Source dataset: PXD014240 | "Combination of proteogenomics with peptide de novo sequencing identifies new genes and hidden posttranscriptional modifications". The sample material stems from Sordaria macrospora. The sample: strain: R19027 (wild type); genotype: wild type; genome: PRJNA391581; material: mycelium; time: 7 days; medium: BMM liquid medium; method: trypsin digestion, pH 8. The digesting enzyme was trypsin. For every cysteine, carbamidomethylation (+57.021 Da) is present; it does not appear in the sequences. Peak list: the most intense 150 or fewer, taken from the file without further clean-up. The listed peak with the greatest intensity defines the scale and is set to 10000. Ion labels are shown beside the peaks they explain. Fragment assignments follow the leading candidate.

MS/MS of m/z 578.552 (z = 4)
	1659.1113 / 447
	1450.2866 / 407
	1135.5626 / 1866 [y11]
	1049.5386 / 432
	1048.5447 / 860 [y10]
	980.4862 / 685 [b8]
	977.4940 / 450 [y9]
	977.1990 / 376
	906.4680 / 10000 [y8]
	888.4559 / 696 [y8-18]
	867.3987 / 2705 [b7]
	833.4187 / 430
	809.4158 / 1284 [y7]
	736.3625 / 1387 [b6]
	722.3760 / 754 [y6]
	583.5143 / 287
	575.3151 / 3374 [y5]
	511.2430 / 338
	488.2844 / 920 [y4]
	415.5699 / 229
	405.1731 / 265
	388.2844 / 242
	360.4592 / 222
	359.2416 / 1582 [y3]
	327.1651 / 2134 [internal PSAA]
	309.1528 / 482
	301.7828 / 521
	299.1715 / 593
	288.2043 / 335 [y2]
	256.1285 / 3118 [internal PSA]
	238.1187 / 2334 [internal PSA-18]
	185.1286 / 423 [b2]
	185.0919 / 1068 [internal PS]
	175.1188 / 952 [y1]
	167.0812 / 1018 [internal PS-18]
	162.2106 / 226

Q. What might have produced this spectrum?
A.
* LAFQEFMIVPSAAPSFSEALR (confidence 99%)

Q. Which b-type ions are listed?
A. b2, b6, b7 and b8.

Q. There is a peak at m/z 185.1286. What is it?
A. mz=185.1286; ion=b2; description=the first 2 residues (LA), charge 1+